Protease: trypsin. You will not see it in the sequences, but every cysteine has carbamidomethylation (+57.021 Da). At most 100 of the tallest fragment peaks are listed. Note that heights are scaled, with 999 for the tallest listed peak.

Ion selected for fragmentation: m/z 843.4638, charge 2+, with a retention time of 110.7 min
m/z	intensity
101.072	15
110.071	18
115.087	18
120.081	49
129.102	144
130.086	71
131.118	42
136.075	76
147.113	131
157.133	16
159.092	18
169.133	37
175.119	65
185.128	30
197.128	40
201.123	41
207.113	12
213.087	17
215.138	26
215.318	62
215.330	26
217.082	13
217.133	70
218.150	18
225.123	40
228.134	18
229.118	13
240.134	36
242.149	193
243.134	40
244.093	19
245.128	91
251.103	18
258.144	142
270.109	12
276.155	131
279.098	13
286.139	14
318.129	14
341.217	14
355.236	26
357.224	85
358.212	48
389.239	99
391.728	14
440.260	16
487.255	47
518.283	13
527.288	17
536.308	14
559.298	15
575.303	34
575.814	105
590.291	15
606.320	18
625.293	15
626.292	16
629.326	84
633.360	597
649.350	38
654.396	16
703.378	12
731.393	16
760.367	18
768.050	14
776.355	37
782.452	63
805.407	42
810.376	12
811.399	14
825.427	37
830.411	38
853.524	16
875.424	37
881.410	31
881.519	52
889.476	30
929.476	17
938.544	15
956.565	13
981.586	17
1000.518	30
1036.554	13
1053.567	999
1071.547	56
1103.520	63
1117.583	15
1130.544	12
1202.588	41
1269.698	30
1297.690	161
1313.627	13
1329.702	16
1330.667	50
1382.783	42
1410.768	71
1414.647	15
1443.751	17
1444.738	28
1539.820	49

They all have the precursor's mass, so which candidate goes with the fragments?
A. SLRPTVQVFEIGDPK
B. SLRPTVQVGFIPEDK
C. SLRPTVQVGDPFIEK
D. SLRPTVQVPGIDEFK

SLRPTVQVGDPFIEK, listed as C. b and y ions matched: 10 for A, 11 for B, 21 for C and 10 for D.

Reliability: 98%
Peaks accounted for:
* 1053.57 = b10
* 633.36 = y5
* 1297.69 = b12
* 129.10 = y1-H2O
* 258.14 = y2-H2O
* 276.16 = y2
* 147.11 = y1
* 575.81 = b11^2
* 389.24 = y3
* 245.13 = int(PF)
* 357.22 = b3
* 130.09 = y1-NH3
* 1410.77 = b13
* 217.13 = int(PF-CO)
* 782.45 = b7
* 881.52 = b8
* 1539.82 = b14
* 120.08 = F immonium
* 358.21 = int(PFI)
* 487.26 = int(PFIE)
* 805.41 = y7
* 1382.78 = a13
* 201.12 = b2
* 225.12 = int(IE-H2O)
* 243.13 = int(IE)
* 649.35 = b12^2
* 1269.70 = a12
* 215.14 = int(IE-CO)
* 228.13 = int(VQ)
* 527.29 = b10^2
* 213.09 = int(DP)
* 654.40 = b6
* 1329.70 = y12
* 853.52 = a8
* 101.07 = Q immonium
* 938.54 = b9
* 536.31 = y4
* 391.73 = b7^2
* 518.28 = b10-H2O^2
* 270.11 = int(GDP)